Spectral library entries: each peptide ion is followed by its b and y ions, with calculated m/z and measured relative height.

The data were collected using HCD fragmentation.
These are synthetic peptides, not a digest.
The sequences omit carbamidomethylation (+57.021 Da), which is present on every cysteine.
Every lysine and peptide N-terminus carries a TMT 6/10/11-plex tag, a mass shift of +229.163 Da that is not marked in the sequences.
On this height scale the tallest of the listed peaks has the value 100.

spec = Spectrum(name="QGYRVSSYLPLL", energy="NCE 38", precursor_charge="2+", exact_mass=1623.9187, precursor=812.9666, peak_list=[(585.809,100,"b8 2+"),(642.351,100,"b9 2+"),(342.239,74,"y3"),(690.877,58,"b10 2+"),(245.186,38,"y2"),(1283.695,36,"b9"),(1170.610,31,"b8"),(504.277,27,"b7 2+"),(747.419,25,"b11 2+"),(358.229,15,"b1"),(1267.704,10,"y11"),(578.314,9,"b3"),(1007.547,9,"b7"),(455.323,6,"y4"),(460.761,6,"b6 2+"),(734.415,6,"b4"),(415.250,5,"b2"),(132.102,3,"y1"),(833.483,2,"b5")])

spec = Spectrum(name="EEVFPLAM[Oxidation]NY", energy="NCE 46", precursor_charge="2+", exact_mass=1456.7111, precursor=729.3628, peak_list=[(488.255,100,"b2"),(587.324,94,"b3"),(734.392,93,"b4"),(359.213,20,"b1"),(831.445,7,"b5"),(944.529,6,"b6"),(182.081,3,"y1"),(296.124,2,"y2")])

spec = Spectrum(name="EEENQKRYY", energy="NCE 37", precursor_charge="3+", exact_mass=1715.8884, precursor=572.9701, peak_list=[(550.806,100,"y6 2+"),(617.298,83,"b3"),(488.255,67,"b2"),(608.832,67,"b6 2+"),(359.213,50,"b1"),(615.327,50,"y7 2+"),(679.849,50,"y8 2+"),(731.341,50,"b4"),(182.081,17,"y1"),(345.145,17,"y2"),(859.399,17,"b5")])

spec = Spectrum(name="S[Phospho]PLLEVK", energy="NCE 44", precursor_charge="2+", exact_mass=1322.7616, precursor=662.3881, peak_list=[(376.276,100,"y1"),(475.344,75,"y2"),(604.387,59,"y3"),(397.169,57,"b1"),(717.471,39,"y4"),(927.608,37,"y6"),(830.555,14,"y5"),(607.305,6,"b3"),(720.389,3,"b4"),(849.432,2,"b5"),(464.307,1,"y6 2+")])

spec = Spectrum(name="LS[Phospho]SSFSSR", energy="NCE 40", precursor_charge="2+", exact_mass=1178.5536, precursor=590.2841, peak_list=[(175.119,100,"y1"),(670.315,26,"y6"),(349.183,14,"y3"),(583.283,14,"y5"),(496.251,12,"y4"),(343.254,11,"b1"),(262.151,8,"y2")])

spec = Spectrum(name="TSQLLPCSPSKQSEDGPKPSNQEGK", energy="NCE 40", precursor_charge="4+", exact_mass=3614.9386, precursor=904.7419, peak_list=[(659.393,100,"b4"),(772.477,88,"b5"),(988.526,74,"y7"),(546.308,73,"b3"),(750.433,73,"y10 2+"),(433.297,34,"y2"),(1059.051,22,"b15 2+"),(331.218,19,"b1"),(418.250,18,"b2"),(948.830,15,"y20 3+"),(562.340,14,"y3"),(1001.538,14,"b14 2+"),(1499.858,13,"y10"),(690.398,12,"y4"),(376.276,11,"y1"),(804.441,11,"y5"),(721.922,9,"y9 2+"),(891.473,9,"y6"),(915.984,8,"y13 2+"),(829.471,7,"b11 2+"),(834.125,7,"y17 3+"),(876.814,7,"b18 3+"),(1116.592,7,"b8"),(1250.684,7,"y17 2+"),(1422.742,7,"y20 2+"),(673.396,6,"y8 2+"),(807.946,6,"y11 2+"),(872.468,6,"y12 2+"),(893.500,5,"b12 2+"),(916.479,5,"y19 3+"),(1029.560,5,"b7"),(1087.562,5,"b16 2+"),(863.136,4,"y18 3+"),(986.525,4,"y21 3+"),(980.013,3,"y14 2+"),(494.767,2,"y7 2+"),(869.529,2,"b6"),(1061.890,2,"b23 3+")])

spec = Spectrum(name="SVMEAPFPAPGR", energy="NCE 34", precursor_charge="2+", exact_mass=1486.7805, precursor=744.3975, peak_list=[(747.391,100,"b5"),(676.354,87,"b4"),(317.202,67,"b1"),(812.441,62,"y8"),(741.404,59,"y7"),(416.271,55,"b2"),(991.512,41,"b7"),(497.283,38,"y5"),(329.193,36,"y3"),(547.311,33,"b3"),(175.119,30,"y1"),(1072.524,30,"y10"),(1159.602,20,"b9"),(941.484,19,"y9"),(1171.593,19,"y11"),(844.444,11,"b6"),(644.352,6,"y6"),(1313.676,6,"b11"),(400.230,5,"y4"),(232.140,2,"y2"),(1088.565,2,"b8")])